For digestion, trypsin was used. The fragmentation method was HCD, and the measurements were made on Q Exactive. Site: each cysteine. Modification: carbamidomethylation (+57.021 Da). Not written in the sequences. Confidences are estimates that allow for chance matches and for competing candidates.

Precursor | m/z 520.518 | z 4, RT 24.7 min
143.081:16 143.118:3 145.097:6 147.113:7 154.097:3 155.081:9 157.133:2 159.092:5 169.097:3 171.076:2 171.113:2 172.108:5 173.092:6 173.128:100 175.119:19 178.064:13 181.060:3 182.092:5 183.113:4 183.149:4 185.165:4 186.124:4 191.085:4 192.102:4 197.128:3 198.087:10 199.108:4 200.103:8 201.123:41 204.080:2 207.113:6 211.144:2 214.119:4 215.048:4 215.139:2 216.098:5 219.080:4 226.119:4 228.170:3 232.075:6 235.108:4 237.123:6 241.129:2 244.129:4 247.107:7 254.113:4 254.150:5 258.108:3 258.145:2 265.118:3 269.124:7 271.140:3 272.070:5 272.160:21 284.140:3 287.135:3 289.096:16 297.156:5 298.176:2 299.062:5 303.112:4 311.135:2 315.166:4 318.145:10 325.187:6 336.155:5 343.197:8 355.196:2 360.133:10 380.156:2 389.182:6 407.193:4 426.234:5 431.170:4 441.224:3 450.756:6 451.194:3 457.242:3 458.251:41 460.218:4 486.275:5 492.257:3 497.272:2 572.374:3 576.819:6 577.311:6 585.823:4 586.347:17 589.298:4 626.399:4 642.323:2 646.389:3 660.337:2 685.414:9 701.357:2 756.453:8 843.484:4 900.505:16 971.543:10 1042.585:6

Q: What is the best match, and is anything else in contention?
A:
#1 SLAAYTAACQAAGSAVKPWR (prob. 0.99)

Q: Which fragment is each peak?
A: y1 175.119; y3 458.251; y4 586.347; y5 685.414; y6 756.453; y7 843.484; y8 900.505; y8^2+ 450.756; y9 971.543; y9^2+ 486.275; y10 1042.585; y11^2+ 585.823; y13^2+ 701.357; b2 201.123; b3 272.160; b4 343.197; y3-NH3 441.224; y11-H2O^2+ 576.819; y11-NH3^2+ 577.311; b2-H2O 183.113; b3-H2O 254.150; b4-H2O 325.187; b6-H2O 589.298; b7-H2O 660.337; a2 173.128; internal AA 143.081; internal AV-CO 143.118; internal TA-CO 145.097; internal TA-H2O 155.081; internal AV 171.113; internal QA-CO 172.108; internal TA 173.092; internal AGS-H2O 198.087; internal QA 200.103; internal AC-CO 204.080; internal AY-CO 207.113; internal AGS 216.098; internal TAA-H2O 226.119; internal VK 228.170; internal AC 232.075; internal AY 235.108; internal YT-CO 237.123; internal TAA 244.129; internal YT-H2O 247.107; internal SAV 258.145; internal YT 265.118; internal QAA 271.140; internal PW 284.140; internal AAGS 287.135; internal CQ 289.096; internal AAC 303.112; internal GSAV 315.166; internal AYT-H2O 318.145; internal AYT 336.155; internal ACQ 360.133; internal AAYT 407.193; internal AACQ 431.170; imm(W) 159.092

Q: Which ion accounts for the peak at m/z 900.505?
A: That's y8 at m/z 900.505, in other words the last 8 residues (GSAVKPWR), charge 1+.

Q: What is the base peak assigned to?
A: m/z 173.128 = a2; the first 2 residues (SL), charge 1+, minus CO.

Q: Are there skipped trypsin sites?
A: None were missed.